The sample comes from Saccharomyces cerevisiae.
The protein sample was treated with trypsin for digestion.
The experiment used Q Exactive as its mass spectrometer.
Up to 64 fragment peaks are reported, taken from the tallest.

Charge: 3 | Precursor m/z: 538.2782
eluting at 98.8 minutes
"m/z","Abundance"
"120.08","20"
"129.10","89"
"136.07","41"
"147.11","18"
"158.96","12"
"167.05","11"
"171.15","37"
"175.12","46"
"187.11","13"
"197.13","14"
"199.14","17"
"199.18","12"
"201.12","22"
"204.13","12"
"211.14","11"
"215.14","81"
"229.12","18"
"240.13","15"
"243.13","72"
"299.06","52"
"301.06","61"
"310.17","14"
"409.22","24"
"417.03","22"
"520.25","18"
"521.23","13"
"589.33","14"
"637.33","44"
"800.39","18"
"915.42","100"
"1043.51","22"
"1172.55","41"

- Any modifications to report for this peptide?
  None.

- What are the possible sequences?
  IEVVEKDYVESFR
ID confidence: very strong

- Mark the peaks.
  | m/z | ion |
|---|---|
| 120.08 | imm F |
| 136.07 | imm Y |
| 171.15 | internal VV-CO |
| 175.12 | y1 |
| 199.14 | internal VV |
| 201.12 | internal EV-CO |
| 215.14 | a2 |
| 229.12 | internal EV |
| 243.13 | b2 |
| 409.22 | y3 |
| 520.25 | y4-H2O |
| 521.23 | y4-NH3 |
| 637.33 | y5 |
| 800.39 | y6 |
| 915.42 | y7 |
| 1043.51 | y8 |
| 1172.55 | y9 |

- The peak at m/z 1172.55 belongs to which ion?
  m/z 1172.55 is assigned as y9, that is, the last 9 residues (EKDYVESFR), charge 1+.

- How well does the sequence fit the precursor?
  A theoretical m/z of 538.2788 puts the error at -1.0 ppm.